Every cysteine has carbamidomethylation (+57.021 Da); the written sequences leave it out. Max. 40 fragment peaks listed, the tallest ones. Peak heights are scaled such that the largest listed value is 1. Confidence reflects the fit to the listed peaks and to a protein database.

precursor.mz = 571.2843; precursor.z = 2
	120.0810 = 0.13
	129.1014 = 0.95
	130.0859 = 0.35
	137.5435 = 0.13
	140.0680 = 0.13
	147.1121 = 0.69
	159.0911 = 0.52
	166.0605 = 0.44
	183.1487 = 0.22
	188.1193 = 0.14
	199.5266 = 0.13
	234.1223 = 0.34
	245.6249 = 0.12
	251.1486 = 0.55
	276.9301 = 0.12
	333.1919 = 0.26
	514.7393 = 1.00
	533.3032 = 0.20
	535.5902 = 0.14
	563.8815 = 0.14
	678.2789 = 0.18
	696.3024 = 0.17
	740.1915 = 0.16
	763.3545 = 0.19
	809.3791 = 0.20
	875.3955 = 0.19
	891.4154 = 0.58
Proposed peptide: IHQDDSLWK, 0.99
Molecular formula: C51H76N14O16; Theoretical neutral mass: 1140.5564 Da; Backbone bonds with an ion: 7 of 8; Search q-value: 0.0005; From protein: Condensin complex subunit 1 (dpy-28, Q9U2M1); Location: 919-927; Neutral mass: 1140.554 Da; Order not shown by the fragments: none
Explained peaks: 129.1014 is y1-H2O | 130.0859 is y1-NH3 | 147.1121 is y1 | 159.0911 is imm. W | 251.1486 is b2 | 333.1919 is y2 | 514.7393 is y8^2 | 533.3032 is y4 | 678.2789 is b6-H2O | 696.3024 is b6 | 763.3545 is y6 | 809.3791 is b7 | 891.4154 is y7

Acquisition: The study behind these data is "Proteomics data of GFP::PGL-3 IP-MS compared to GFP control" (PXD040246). The sample is from Caenorhabditis elegans. The sample: material: embryos; treatment: heat stress (26 °C); extract: GFP-Trap immunoprecipitation. Cleavage enzyme: trypsin. Setup: Orbitrap Exploris 480, HCD.